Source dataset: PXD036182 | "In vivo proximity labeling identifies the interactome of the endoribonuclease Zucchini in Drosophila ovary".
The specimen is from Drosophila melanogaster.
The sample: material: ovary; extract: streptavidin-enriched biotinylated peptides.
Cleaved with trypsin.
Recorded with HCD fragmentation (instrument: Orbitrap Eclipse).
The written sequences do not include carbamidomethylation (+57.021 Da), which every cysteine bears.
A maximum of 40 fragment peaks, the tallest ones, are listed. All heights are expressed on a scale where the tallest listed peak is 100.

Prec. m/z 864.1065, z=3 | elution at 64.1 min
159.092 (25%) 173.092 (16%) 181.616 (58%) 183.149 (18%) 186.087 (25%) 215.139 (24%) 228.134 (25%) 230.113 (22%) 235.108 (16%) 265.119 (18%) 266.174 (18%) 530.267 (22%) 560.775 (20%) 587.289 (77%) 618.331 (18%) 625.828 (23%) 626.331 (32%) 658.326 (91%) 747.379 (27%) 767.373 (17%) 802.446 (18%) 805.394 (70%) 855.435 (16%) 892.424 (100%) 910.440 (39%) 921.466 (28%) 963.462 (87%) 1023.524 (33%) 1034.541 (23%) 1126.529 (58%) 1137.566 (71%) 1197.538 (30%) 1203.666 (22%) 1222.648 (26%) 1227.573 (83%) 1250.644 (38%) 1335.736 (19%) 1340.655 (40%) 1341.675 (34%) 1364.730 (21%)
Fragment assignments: 530.267 -> y5; 587.289 -> y6 +G; 658.326 -> y7 +A; 805.394 -> y8 +F; 892.424 -> y9 +S; 963.462 -> y10 +A; 1126.529 -> y11 +Y; 1227.573 -> y12 +T; 1340.655 -> y13 +I; 618.331 -> b6; 747.379 -> b7 +E; 910.440 -> b8 +Y; 1023.524 -> b9 +L; 1137.566 -> b10 +N; 1250.644 -> b11 +I; 625.828 -> b11^2+; 560.775 -> b10-NH3^2+; 1222.648 -> a11; 186.087 -> internal AGG; 215.139 -> internal IT; 228.134 -> internal LN; 235.108 -> internal YA; 265.119 -> internal TY; 626.331 -> b11^2+ iso1
Proposed sequence: GRYAVAEYLNIITYASFAGGNSPR
How sure: 99%
Modifications: none
Calculated monoisotopic mass: 2589.2976 Da
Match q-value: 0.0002
Source protein: DNA primase small subunit (Prim1, Q24317)
Protein positions: 199-222
Taxon: Drosophila melanogaster
Measured neutral mass: 2589.298 Da
Order taken from the database: G1-A6, G20-R24